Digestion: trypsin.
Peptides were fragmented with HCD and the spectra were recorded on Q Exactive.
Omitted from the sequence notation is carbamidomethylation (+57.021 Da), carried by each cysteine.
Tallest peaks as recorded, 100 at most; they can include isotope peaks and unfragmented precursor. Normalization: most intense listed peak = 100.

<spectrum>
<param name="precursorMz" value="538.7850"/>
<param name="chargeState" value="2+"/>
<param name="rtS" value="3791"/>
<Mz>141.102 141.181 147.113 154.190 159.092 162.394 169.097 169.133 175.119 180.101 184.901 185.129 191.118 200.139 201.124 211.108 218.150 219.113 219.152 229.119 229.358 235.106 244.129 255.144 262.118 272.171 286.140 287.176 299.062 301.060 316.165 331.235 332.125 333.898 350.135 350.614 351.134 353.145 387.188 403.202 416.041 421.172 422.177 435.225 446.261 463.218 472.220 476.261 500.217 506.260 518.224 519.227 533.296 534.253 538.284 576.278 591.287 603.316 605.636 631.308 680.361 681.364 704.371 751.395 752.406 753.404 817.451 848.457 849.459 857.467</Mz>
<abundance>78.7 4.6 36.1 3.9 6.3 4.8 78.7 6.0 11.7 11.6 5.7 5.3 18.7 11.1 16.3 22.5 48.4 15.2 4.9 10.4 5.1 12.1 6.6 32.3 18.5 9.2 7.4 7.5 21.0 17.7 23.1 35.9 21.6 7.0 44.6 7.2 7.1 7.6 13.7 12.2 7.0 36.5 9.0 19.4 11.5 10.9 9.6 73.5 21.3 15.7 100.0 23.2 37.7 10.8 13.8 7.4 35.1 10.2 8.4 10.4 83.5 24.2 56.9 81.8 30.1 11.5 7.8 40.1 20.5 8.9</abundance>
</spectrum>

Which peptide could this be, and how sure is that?
(ac)-SVPAFSDIAK
Estimated confidence: firm

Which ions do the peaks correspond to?
m/z 147.113: y1 +K
m/z 218.150: y2 +A
m/z 331.235: y3 +I
m/z 446.261: y4 +D
m/z 533.296: y5 +S
m/z 680.361: y6 +F
m/z 751.395: y7 +A
m/z 848.457: y8 +P
m/z 229.119: b2 +(ac)-SV
m/z 631.308: b6
m/z 200.139: y2-H2O
m/z 211.108: b2-H2O
m/z 201.124: a2
m/z 603.316: a6
m/z 316.165: int(PAF)
m/z 332.125: int(FSD-H2O)
m/z 350.135: int(FSD)
m/z 387.188: int(SDIA)
m/z 421.172: int(AFSD)
m/z 463.218: int(FSDI)
m/z 518.224: int(PAFSD)
m/z 219.152: y2 isotope
m/z 422.177: int(AFSD) isotope
m/z 519.227: int(PAFSD) isotope
m/z 681.364: y6 isotope
m/z 849.459: y8 isotope

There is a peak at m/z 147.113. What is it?
Peak m/z 147.113 -> y1: the last residue (K), charge 1+.